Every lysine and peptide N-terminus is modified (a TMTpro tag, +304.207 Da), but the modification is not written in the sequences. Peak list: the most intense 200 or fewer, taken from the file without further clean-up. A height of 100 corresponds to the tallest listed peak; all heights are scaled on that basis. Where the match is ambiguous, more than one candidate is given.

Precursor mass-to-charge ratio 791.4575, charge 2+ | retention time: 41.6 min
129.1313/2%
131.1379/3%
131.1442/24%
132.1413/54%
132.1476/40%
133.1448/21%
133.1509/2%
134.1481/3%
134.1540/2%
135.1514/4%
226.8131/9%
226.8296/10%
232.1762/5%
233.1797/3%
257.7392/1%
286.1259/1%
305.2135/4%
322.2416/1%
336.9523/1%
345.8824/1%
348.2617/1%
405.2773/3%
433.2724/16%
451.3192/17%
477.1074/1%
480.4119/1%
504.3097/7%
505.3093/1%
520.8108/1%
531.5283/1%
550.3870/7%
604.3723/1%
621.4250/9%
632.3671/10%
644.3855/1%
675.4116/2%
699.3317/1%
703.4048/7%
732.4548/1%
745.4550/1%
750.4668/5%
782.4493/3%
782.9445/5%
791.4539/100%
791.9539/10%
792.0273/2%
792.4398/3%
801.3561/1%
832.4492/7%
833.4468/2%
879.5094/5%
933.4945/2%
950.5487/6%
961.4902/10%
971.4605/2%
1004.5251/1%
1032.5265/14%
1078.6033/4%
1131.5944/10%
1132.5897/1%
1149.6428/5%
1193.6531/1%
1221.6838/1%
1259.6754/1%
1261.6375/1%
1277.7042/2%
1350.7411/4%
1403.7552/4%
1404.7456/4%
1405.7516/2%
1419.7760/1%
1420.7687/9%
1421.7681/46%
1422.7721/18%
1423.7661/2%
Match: QAQAEEAVK, confident
Chemical formula: C56[13C]14H118N14[15N]4O22 | Intensity explained: 75% | Cleavages seen: 8 of 8 | Observed mass: 1580.900 Da | Order not shown by the fragments: none
Peak identities:
129.1313 reporter
131.1379 reporter
131.1442 reporter
132.1413 reporter
132.1476 reporter
133.1448 reporter
133.1509 reporter
134.1481 reporter
134.1540 reporter
135.1514 reporter
305.2135 tag ion
405.2773 a1
433.2724 b1
451.3192 y1
504.3097 b2
505.3093 b2 M+1
550.3870 y2
604.3723 a3
621.4250 y3
632.3671 b3
675.4116 a4
703.4048 b4
732.4548 y4-H2O
750.4668 y4
782.4493 precursor-H2O(2+)
782.9445 precursor-NH3(2+)
791.4539 precursor(2+)
791.9539 precursor(2+) M+1
832.4492 b5
833.4468 b5 M+1
879.5094 y5
933.4945 a6
950.5487 y6
961.4902 b6
1004.5251 a7
1032.5265 b7
1078.6033 y7
1131.5944 b8
1132.5897 b8 M+1
1149.6428 y8

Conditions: The peptides come from proteins digested with trypsin. The spectra were recorded on Orbitrap Fusion Lumos.